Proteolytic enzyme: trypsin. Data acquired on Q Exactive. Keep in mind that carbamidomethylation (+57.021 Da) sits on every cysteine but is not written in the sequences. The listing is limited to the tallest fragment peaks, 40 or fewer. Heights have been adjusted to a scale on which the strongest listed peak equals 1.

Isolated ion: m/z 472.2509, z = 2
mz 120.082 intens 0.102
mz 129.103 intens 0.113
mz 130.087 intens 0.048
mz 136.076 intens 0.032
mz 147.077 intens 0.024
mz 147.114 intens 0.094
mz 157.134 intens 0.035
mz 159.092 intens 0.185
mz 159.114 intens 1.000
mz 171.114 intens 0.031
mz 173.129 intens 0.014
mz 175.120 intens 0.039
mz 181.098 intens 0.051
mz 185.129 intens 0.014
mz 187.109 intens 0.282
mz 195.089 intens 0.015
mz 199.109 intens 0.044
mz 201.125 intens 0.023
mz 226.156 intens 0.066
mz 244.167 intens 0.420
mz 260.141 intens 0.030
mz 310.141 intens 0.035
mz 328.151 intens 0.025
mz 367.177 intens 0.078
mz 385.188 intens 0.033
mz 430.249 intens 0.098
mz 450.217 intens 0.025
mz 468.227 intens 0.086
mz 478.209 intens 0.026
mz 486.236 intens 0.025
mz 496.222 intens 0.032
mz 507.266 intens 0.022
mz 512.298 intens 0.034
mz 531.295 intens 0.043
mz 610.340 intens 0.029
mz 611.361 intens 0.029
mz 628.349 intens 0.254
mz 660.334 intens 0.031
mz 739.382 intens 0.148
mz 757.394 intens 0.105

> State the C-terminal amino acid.
It is lysine (K).

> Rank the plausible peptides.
{"SVEPTWPK": 0.99}

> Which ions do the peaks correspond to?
[(147.114, "y1 +K"), (244.167, "y2 +P"), (430.249, "y3 +W"), (531.295, "y4 +T"), (628.349, "y5 +P"), (757.394, "y6 +E"), (187.109, "b2 +SV"), (129.103, "y1-H2O"), (130.087, "y1-NH3"), (226.156, "y2-H2O"), (610.340, "y5-H2O"), (739.382, "y6-H2O"), (159.114, "a2"), (171.114, "int. PT-CO"), (181.098, "int. PT-H2O"), (199.109, "int. PT"), (310.141, "int. EPT-H2O"), (328.151, "int. EPT"), (367.177, "int. PTW-H2O"), (385.188, "int. PTW"), (159.092, "imm. W")]